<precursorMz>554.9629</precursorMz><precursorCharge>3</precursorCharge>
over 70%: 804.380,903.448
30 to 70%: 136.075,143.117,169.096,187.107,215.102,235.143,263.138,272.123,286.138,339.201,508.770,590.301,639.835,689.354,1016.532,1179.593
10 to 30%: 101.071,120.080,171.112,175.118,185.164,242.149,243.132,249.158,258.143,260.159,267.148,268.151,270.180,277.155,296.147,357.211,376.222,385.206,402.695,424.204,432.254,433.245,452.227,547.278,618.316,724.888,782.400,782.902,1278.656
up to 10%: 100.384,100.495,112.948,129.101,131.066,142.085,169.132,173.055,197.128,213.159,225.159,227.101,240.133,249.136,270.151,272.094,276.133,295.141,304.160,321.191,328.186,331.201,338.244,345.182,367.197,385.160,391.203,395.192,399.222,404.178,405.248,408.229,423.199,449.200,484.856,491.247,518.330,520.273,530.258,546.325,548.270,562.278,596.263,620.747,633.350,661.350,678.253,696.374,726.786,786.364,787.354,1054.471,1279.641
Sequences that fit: {"VDGIVYLVDAADKER": "very high"}
Modifications: none
Chemical formula: C73H119N19O25
Cleavages seen: 14 of 14
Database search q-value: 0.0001
Measured neutral mass: 1661.867 Da
Residues the ladder does not order: none
Assigned peaks:
Imm-Y 136.075
int(GI-CO) 143.117
int(GI) 171.112
int(DG) 173.055
y1 175.118
int(IV-CO) 185.164
a2 187.107
int(IV) 213.159
b2 215.102
int(VY-CO) 235.143
int(KE-H2O) 240.133
int(YL-CO) 249.158
int(KE) 258.143
int(VY) 263.138
int(GIV) 270.180
b3 272.123
int(YL) 277.155
int(DGI) 286.138
y2 304.160
int(LVD) 328.186
y6^2 345.182
a4 357.211
b4-H2O 367.197
int(IVY) 376.222
b4 385.206
int(LVDA) 399.222
y7^2 402.695
y3 432.254
int(GIVY) 433.245
y8^2 452.227
int(YLVD) 491.247
y9^2 508.770
y4-NH3 530.258
y4 547.278
y10^2 590.301
y5 618.316
y11^2 639.835
y6 689.354
y12^2 696.374
y13^2 724.888
y14^2 782.400
y14^2 13C 782.902
y7-H2O 786.364
y7-NH3 787.354
y7 804.380
y8 903.448
y9 1016.532
y10 1179.593
y11 1278.656

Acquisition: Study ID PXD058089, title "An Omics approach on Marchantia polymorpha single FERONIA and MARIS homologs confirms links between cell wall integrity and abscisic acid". Taxon: Marchantia polymorpha. The sample: run type: fraction series; material: thallus with rhizoids; pooled conditions: Tak-1, Tak-2, Mpfer-1, Mpmri-1; extract: strong cation exchange fractionation; fraction: SCX fraction 7. The protease used was trypsin. How were the spectra acquired? On Q Exactive Plus, using HCD.